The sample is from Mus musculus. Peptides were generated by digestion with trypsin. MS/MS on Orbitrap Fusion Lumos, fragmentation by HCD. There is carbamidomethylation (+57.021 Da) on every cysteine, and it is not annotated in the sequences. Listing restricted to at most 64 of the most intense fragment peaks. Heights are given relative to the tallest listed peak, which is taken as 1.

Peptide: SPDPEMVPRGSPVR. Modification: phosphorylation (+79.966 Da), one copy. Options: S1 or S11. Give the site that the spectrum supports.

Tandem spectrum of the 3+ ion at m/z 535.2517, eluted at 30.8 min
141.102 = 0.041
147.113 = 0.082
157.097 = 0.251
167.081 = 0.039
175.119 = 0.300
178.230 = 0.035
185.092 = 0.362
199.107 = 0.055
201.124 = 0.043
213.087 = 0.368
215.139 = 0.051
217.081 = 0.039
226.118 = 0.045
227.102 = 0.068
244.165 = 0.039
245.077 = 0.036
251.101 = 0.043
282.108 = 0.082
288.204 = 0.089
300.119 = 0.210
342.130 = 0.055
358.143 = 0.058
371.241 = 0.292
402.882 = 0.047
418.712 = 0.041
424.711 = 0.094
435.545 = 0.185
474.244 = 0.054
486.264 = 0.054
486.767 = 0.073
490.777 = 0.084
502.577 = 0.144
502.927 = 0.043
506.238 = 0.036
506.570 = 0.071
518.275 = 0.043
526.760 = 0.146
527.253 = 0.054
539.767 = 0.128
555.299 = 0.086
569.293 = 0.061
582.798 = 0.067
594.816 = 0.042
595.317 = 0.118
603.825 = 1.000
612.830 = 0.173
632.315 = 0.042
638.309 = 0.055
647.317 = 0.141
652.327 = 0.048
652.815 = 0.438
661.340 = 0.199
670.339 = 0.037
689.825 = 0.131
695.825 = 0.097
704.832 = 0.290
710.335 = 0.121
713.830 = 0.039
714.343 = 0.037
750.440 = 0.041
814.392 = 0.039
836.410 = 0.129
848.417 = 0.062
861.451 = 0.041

Evidence: b2 at 185.092, b3 at 300.119 and y11²⁺ at 652.815. Fits S11. Does not fit S1. So it is S11: SPDPEMVPRGS[+79.9663]PVR.

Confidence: 99%
Assigned peaks:
m/z 157.097: a2
m/z 167.081: b2-H2O
m/z 175.119: y1
m/z 185.092: b2
m/z 199.107: int PE-CO
m/z 213.087: int PD
m/z 227.102: int PE
m/z 282.108: b3-H2O
m/z 300.119: b3
m/z 342.130: int DPE
m/z 358.143: int PEM
m/z 371.241: y3
m/z 424.711: y7²⁺
m/z 435.545: y11³⁺
m/z 474.244: y8²⁺
m/z 490.777: y9-H3PO4²⁺
m/z 506.238: y13³⁺
m/z 539.767: y9²⁺
m/z 555.299: y10-H3PO4²⁺
m/z 603.825: y11-H3PO4²⁺
m/z 652.815: y11²⁺
m/z 661.340: y12-H3PO4²⁺
m/z 710.335: y12²⁺
m/z 750.440: y7-H3PO4
m/z 848.417: y7